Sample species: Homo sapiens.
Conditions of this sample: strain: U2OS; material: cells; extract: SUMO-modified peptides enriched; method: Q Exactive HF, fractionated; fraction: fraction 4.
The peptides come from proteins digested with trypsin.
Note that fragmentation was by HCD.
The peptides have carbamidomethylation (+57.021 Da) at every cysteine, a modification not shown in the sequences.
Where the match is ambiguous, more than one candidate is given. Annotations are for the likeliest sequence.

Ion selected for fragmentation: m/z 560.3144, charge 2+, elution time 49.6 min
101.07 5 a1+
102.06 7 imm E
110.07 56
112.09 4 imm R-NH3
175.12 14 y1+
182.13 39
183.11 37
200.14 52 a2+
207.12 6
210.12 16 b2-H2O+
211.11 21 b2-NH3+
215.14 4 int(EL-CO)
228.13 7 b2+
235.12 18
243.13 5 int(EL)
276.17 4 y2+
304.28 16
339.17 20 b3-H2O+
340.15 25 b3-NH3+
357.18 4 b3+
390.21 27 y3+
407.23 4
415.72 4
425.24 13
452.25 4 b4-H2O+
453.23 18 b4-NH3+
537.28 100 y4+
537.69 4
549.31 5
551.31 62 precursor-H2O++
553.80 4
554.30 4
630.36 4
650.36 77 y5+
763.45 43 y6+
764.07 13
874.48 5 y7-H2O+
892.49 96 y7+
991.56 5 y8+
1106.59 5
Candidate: QVELLFNTR
Reliability: 0.99
Other candidates: none found
PTMs: none; Elemental formula: C50H82N14O15; Calculated monoisotopic mass: 1118.6084 Da; Precursor mass error: +5.2 ppm; Matched intensity: 73%; Cleavages seen: 8 of 8; Protein: General transcription factor II-I repeat domain-containing protein 1 (GTF2IRD1, Q9UHL9); Location: 568-576; Neutral mass: 1118.614 Da